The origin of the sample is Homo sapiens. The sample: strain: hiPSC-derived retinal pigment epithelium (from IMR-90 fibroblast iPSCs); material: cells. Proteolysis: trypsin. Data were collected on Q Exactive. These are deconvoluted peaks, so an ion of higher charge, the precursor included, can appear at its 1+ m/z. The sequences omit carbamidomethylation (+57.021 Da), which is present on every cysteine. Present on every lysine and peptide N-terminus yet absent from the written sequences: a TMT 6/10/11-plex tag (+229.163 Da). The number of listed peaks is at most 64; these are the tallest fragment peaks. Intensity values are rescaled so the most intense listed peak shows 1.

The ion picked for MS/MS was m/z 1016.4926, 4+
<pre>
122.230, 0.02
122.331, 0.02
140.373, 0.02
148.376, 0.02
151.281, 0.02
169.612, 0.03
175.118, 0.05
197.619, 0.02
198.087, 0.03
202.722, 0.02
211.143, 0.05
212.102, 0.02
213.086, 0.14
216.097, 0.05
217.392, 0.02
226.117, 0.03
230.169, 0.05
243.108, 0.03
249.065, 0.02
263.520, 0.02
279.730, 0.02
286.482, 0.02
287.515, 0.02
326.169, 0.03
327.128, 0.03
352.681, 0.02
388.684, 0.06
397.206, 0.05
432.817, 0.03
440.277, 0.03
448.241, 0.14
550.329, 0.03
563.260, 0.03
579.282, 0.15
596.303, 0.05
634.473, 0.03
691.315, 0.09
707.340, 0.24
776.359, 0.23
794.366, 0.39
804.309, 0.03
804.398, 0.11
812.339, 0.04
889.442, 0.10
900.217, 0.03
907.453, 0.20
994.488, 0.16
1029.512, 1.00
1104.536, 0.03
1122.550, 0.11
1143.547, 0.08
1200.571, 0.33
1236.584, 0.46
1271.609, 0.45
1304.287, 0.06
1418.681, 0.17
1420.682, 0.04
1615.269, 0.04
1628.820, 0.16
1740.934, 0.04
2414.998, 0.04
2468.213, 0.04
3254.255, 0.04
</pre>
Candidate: SMMQSLSQNPDLAAQMMLNNPLFAGNPQLQEQMR
Chance of being right: 99%
Calculated mass: 4061.9457 Da; Share of listed intensity explained: 86%; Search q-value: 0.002; Species: Homo sapiens; Measured neutral mass: 4061.941 Da; Residues whose order the peaks leave open: S1-M2, P10-N20, P21-L22, P27-Q28, E31-M33
Ion assignments: y1 (175.118) | int QS-H2O (198.087) | int PL (211.143) | int NP (212.102) | int PD (213.086) | int QS (216.097) | int PQ (226.117) | tag ion (230.169) | int QN (243.108) | int PDL (326.169) | int NPD (327.128) | int PDLA (397.206) | b2 (448.241) | y4 (563.260) | b3 (579.282) | int PQLQE (596.303) | y5 (691.315) | b4 (707.340) | b5-H2O (776.359) | b5 (794.366) | y6 (804.398) | b6-H2O (889.442) | b6 (907.453) | b7 (994.488) | y8 (1029.512) | b8-H2O (1104.536) | b8 (1122.550) | y9 (1143.547) | y10 (1200.571) | b9 (1236.584) | y11 (1271.609) | y12 (1418.681) | y14 (1628.820)